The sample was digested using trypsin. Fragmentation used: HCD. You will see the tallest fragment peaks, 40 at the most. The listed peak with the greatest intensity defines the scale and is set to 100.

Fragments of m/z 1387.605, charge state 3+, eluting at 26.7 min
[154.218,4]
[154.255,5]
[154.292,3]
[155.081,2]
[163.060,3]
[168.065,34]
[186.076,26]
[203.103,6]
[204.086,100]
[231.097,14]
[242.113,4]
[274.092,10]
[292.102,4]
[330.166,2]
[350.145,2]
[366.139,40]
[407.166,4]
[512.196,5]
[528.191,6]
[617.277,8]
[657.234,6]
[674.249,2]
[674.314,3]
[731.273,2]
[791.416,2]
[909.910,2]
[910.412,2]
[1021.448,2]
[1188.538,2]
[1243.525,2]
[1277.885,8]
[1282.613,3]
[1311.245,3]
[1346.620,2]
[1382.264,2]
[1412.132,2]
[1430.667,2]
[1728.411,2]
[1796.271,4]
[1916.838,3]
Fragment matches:
203.103: y3²⁺ +EEK
617.277: y5 +PD
1021.448: y8 +M[+15.9949]KE
1346.620: y11 +PLD
909.910: y15²⁺
1277.885: y36³⁺
231.097: b2 +TE
330.166: b3 +V
1282.613: y11-CH4SO
910.412: y15²⁺ iso1
Rank 1: TEVPGSPAGTEGNC[+57.0215]QEATGPSTVDTQNEPLDM[+15.9949]KEPDEEK
Match confidence: 60%
Neutral mass: 4159.793 Da